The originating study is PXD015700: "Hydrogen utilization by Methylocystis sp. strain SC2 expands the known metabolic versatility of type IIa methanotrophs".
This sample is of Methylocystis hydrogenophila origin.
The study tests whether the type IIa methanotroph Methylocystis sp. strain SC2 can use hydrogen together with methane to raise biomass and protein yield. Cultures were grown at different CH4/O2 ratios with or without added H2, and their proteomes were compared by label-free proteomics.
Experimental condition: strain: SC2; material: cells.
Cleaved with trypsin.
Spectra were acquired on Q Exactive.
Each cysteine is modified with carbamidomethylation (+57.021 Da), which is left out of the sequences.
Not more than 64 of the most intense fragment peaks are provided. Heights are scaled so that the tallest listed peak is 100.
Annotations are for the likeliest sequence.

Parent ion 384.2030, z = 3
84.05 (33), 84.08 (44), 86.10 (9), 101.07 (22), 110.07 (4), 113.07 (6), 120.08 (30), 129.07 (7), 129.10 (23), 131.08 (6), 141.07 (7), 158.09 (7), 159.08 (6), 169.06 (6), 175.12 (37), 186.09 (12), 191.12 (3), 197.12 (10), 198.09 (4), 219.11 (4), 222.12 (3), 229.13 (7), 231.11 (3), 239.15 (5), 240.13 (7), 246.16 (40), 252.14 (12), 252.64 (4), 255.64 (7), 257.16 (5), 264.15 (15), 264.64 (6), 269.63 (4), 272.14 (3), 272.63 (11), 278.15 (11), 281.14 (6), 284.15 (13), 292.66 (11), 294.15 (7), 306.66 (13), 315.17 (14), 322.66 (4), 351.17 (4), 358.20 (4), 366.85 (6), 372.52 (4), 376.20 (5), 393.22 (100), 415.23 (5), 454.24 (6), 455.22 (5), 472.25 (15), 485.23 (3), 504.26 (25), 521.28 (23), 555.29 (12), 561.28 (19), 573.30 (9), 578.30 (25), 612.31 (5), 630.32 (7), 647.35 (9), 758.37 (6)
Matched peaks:
ion	m/z
y_1	175.12
y_2	246.16
y_3	393.22
y_3^2+	197.12
y_4	521.28
y_5	578.30
b_2	257.16
b_4	415.23
b_5	472.25
b_6	573.30
b_7	630.32
b_8	758.37
y_1-17	158.09
y_2-17	229.13
y_3-17	376.20
y_4-17	504.26
y_5-17	561.28
y_5-17^2+	281.14
b_2-18	239.15
b_2-17	240.13
b_2-18^2+	120.08
b_5-18	454.24
b_5-17	455.22
b_6-18	555.29
b_6-18^2+	278.15
b_7-18	612.31
b_7-18^2+	306.66
internal TG-28	131.08
internal TG-18	141.07
internal TG	159.08
internal GQ	186.09
internal FA-28	191.12
internal FA	219.11
immonium Q-17	84.05
immonium K-17	84.08
immonium Q	101.07
Putative peptide: KQTGGTGQFAR - very high
Modified residues: none
Molecular formula: C48H79N17O16
Bonds covered: 8 of 10